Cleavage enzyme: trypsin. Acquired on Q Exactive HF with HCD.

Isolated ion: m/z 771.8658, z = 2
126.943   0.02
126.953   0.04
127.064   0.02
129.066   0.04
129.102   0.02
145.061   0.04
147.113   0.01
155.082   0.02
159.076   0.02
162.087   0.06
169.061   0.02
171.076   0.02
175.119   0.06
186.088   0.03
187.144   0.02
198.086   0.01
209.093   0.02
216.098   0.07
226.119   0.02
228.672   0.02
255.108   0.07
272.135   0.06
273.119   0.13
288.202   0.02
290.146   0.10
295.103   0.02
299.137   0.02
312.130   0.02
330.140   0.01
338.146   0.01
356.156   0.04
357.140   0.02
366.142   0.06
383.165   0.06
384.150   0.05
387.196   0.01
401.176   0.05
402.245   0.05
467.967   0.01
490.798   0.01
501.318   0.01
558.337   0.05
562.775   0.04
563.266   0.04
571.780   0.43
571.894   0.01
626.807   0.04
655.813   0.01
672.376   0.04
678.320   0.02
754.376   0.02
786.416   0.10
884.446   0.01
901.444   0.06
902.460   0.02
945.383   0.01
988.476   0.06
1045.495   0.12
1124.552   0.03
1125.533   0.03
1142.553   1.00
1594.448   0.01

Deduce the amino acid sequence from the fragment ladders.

For the precursor at m/z 771.8658 in charge state 2+, the neutral mass is 1541.717 Da.

y series, reading in from the C-terminus, initial value water plus a proton (19.018):
y1 175.119: +156.101 = R
y2 288.202: +113.083 = L/I
y3 402.245: +114.043 = N
y4 501.318: +99.073 = V
y5 558.337: +57.019 = G
y6 672.376: +114.039 = N
y7 786.416: +114.040 = N
y8 901.444: +115.028 = D
y9 988.476: +87.032 = S
y10 1045.495: +57.019 = G
y11 1142.553: +97.058 = P
From the last y ion to the whole peptide (MH+): 400.17 = residues not identified by this step

b series, N-terminal end first, starting from the mass of a proton (1.007):
b 129.066: +128.059 = tentatively Q, or A + G, order unknown
b 216.098: +87.032 = S
b 273.119: +57.021 = G
b 401.176: +128.057 = Q

Result: {128.059}SGQPGSDNNGVNLR, incomplete where a mass is shown. L = Leu or Ile.

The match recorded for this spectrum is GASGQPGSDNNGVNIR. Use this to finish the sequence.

128.059: GA, 128.059 by calculation
Total: 1541.718 Da calculated, 1541.717 Da from the precursor.

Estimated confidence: confident, 99%
Ions assigned: y1 = 175.119, y2 = 288.202, y3 = 402.245, y4 = 501.318, y5 = 558.337, y6 = 672.376, y7 = 786.416, y8 = 901.444, y9 = 988.476, y10 = 1045.495, y11 = 1142.553, y11^2 = 571.780, b2 = 129.066, b3 = 216.098, b4 = 273.119, b5 = 401.176, y11-H2O = 1124.552, y11-NH3 = 1125.533, y11-H2O^2 = 562.775, y11-NH3^2 = 563.266, y12-H2O^2 = 626.807, y13-NH3^2 = 655.813, b3-H2O = 198.086, b4-H2O = 255.108, b5-H2O = 383.165, b5-NH3 = 384.150, internal SG = 145.061, internal PG = 155.082, internal AS = 159.076, internal GQ = 186.088, internal QP = 226.119, internal PGSD = 357.140